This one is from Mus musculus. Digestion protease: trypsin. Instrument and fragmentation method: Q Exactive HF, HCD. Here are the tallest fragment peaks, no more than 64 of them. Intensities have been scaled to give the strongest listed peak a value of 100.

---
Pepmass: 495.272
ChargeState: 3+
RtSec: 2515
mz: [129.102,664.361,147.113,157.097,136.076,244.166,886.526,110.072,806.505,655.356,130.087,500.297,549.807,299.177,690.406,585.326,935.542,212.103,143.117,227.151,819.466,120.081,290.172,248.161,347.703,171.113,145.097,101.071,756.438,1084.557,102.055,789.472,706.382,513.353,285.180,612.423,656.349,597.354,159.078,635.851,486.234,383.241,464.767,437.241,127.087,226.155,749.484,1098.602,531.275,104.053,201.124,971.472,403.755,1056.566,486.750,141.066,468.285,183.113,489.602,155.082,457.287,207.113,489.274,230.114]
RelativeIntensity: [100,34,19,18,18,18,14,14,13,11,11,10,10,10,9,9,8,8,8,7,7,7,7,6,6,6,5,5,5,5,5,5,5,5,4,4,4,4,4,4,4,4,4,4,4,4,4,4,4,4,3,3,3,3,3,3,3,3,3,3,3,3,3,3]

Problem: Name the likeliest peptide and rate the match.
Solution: GVGTAYEGHVRIPK, 0.99

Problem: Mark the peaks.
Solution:
102.055  imm E
110.072  imm H
129.102  a2
130.087  y1-NH3
136.076  imm Y
141.066  internal GT-H2O
147.113  y1
157.097  b2
159.078  internal GT
212.103  internal GTA-H2O
226.155  y2-H2O
230.114  internal GTA
244.166  y2
403.755  y7^2+
486.234  b10^2+
489.274  p-H2O^3+
489.602  p-NH3^3+
513.353  y4
549.807  y9^2+
585.326  y10^2+
612.423  y5
635.851  y11^2+
655.356  y12-H2O^2+
664.361  y12^2+
749.484  y6
789.472  y7-NH3
806.505  y7
935.542  y8
971.472  b10
1098.602  y9

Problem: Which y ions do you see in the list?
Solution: y1, y2, y4, y5, y6, y7, y8, y9, y10, y11 and y12.